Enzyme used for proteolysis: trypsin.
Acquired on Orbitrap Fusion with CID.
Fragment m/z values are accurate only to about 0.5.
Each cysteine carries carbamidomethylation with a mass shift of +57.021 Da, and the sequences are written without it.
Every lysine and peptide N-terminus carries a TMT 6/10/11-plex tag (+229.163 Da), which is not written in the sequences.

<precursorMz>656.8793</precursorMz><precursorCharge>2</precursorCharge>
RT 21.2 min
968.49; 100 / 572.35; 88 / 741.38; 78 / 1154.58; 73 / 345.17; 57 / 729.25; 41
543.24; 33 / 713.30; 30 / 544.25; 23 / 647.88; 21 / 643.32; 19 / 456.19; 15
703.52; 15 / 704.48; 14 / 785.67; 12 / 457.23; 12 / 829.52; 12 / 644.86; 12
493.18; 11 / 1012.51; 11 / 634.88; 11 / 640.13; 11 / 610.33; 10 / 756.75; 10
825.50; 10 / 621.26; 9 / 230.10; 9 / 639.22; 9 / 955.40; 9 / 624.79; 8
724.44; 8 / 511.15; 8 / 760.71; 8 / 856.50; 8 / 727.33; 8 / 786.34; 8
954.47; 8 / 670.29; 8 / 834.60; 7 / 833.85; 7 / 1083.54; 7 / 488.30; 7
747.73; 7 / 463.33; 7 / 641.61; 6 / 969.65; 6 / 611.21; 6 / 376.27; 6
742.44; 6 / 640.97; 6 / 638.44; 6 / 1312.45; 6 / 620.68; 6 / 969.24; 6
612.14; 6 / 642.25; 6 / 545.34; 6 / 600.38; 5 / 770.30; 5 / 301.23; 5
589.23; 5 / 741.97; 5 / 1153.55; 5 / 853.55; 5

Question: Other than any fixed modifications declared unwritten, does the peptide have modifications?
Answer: No.

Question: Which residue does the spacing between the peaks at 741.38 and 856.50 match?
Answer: Peak-to-peak difference 115.12; matches aspartate (D), residue mass 115.03.

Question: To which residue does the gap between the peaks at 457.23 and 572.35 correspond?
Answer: The peaks are 115.12 apart, matching aspartate (D) with residue mass 115.03.

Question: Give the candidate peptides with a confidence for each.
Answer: AGVDAPIDIGR [secure, 99%]

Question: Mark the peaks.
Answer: 301.23 is b1+ | 345.17 is y3+ | 457.23 is b3+ | 572.35 is b4+ | 643.32 is b5+ | 647.88 is parent-H2O++ | 670.29 is y6+ | 724.44 is y7-NH3+ | 741.38 is y7+ | 825.50 is a7+ | 853.55 is b7+ | 856.50 is y8+ | 955.40 is y9+ | 968.49 is b8+ | 1012.51 is y10+

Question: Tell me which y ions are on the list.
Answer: y3, y6, y7, y8, y9 and y10.

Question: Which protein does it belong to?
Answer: NAD-dependent dihydropyrimidine dehydrogenase subunit PreT (preT, Q8X645), residues 90 to 100.

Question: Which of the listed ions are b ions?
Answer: b1, b3, b4, b5, b7 and b8.

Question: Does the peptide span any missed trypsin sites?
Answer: No missed sites.